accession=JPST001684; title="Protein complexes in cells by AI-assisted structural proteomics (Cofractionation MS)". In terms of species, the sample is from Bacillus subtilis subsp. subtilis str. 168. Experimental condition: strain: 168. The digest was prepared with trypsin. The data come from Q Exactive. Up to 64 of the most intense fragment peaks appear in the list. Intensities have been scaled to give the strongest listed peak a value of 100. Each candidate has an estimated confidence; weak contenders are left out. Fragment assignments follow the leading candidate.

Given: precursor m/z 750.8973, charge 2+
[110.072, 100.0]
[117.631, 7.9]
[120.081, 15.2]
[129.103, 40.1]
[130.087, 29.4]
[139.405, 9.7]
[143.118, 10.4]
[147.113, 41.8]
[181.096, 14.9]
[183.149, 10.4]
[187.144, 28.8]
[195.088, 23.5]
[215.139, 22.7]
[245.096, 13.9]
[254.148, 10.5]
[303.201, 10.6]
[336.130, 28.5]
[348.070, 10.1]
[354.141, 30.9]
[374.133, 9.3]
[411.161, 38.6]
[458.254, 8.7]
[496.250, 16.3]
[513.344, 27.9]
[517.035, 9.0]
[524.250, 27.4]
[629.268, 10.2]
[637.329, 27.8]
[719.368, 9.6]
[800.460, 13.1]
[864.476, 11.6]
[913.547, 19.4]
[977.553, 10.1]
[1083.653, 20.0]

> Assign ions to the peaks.
y1 +K = 147.113, y3 +GV = 303.201, y5 +PI = 513.344, y8 +FGM[Oxidation] = 864.476, y9 +L = 977.553, b3 +SEH = 354.141, b4 +G = 411.161, b5 +L = 524.250, b6 +L = 637.329, y1-H2O = 129.103, y1-NH3 = 130.087, y9-CH4SO = 913.547, y11-CH4SO = 1083.653, b3-H2O = 336.130, a5 = 496.250, int. HG = 195.088, int. M[Oxidation]P = 245.096, immonium H = 110.072, immonium F = 120.081

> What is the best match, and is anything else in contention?
SEHGLLFGM[Oxidation]PIGVK
Estimated confidence: 0.99

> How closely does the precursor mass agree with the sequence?
m/z (calc) = 750.8976; error = -0.4 ppm.

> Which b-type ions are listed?
b3, b4, b5 and b6.

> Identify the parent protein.
Glutamyl-tRNA(Gln) amidotransferase subunit A (gatA, O06491), residues 66 to 79.